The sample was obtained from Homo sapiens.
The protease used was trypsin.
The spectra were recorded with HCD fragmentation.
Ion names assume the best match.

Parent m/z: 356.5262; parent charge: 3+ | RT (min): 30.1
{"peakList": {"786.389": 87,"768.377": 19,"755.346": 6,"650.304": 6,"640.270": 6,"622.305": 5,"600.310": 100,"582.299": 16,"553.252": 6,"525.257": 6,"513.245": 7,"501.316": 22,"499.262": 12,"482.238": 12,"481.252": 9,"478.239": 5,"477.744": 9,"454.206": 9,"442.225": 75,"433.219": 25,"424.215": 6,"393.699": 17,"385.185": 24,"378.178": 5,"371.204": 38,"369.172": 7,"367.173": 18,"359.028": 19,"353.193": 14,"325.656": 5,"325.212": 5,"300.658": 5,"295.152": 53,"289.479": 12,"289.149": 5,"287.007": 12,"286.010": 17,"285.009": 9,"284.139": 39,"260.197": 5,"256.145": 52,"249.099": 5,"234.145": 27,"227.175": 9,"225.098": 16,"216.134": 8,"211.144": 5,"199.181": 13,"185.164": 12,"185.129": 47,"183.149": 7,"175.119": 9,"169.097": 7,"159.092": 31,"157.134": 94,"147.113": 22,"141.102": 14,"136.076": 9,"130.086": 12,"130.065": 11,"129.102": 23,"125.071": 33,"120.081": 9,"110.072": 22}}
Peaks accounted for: [(147.11, "y1 +K"), (234.15, "y2 +S"), (371.20, "y3 +H"), (499.26, "y4 +Q"), (600.31, "y5 +T"), (300.66, "y5++"), (786.39, "y6 +W"), (393.70, "y6++"), (442.23, "y7++ +P"), (295.15, "y7+++"), (477.74, "y8++ +A"), (185.13, "b2 +IA"), (129.10, "y1-H2O"), (130.09, "y1-NH3"), (216.13, "y2-H2O"), (353.19, "y3-H2O"), (481.25, "y4-H2O"), (482.24, "y4-NH3"), (582.30, "y5-H2O"), (768.38, "y6-H2O"), (385.19, "y6-NH3++"), (433.22, "y7-H2O++"), (157.13, "a2"), (141.10, "internal AP-CO"), (169.10, "internal AP"), (225.10, "internal HS"), (256.15, "internal PW-CO"), (284.14, "internal PW"), (367.17, "internal TQH"), (454.21, "internal TQHS"), (513.25, "internal PWTQ"), (553.25, "internal WTQH"), (650.30, "internal PWTQH"), (110.07, "immonium H"), (159.09, "immonium W")]
Call: IAPWTQHSK
Match probability: 0.99
Also possible: none in contention
Modifications: none; Formula: C49H74N14O13; Calculated monoisotopic mass: 1066.5560 Da; Matched intensity: 78%; Bonds covered: 8 of 8; From protein: Polyphosphoinositide phosphatase (FIG4, Q92562); Location: 560-568; Taxon: Homo sapiens; Precursor neutral mass: 1066.557 Da; Residues the ladder does not order: none